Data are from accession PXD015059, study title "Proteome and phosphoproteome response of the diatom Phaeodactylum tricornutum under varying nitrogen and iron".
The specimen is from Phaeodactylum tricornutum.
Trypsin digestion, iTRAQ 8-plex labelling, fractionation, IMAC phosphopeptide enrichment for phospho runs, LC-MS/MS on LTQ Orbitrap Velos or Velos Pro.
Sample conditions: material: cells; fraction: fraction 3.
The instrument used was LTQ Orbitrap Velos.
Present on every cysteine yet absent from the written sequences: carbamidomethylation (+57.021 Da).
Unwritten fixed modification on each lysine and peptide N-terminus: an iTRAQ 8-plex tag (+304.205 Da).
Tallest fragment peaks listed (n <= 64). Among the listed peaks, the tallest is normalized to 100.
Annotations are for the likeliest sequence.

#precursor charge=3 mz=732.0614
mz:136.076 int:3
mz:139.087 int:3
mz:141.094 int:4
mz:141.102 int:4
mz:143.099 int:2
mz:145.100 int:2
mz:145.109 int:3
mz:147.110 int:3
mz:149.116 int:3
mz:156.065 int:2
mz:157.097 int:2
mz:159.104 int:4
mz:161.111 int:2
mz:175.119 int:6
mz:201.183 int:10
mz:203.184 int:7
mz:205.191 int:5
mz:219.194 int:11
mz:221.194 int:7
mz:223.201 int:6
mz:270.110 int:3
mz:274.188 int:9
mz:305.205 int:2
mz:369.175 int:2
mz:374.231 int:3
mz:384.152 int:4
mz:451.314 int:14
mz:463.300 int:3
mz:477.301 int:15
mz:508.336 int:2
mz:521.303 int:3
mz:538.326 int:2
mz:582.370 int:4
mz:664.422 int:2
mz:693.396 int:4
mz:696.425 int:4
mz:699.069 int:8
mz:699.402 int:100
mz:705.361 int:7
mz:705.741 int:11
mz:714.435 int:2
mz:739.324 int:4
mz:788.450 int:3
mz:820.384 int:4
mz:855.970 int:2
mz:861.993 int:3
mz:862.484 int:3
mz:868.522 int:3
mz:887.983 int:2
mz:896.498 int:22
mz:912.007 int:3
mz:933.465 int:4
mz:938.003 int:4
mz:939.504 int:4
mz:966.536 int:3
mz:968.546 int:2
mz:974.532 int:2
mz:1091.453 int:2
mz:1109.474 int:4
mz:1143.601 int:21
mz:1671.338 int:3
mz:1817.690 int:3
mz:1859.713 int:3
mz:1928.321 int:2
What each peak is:
mz,ion
175.119,y1+ +R
274.188,y2+ +V
705.361,y6+
820.384,y7+ +D
933.465,y8+ +L
1143.601,y10+ +PL
788.450,y11++ +K
861.993,y12++ +F
896.498,b10++
521.303,b2-H3PO4+
477.301,b3-H3PO4++
582.370,b5-H3PO4++
696.425,b7-H3PO4++
887.983,b10-NH3++
912.007,b11-H3PO4++
699.402,parent-H3PO4+++
862.484,y12++ 13C
Peptide call: S[Phospho]FKPLLDNTSEVR (very strong)
PTMs: phosphorylation on S1
Molecular formula: C80[13C]14H157N24[15N]2O31P
Order taken from the database: P4-L5, N8-S10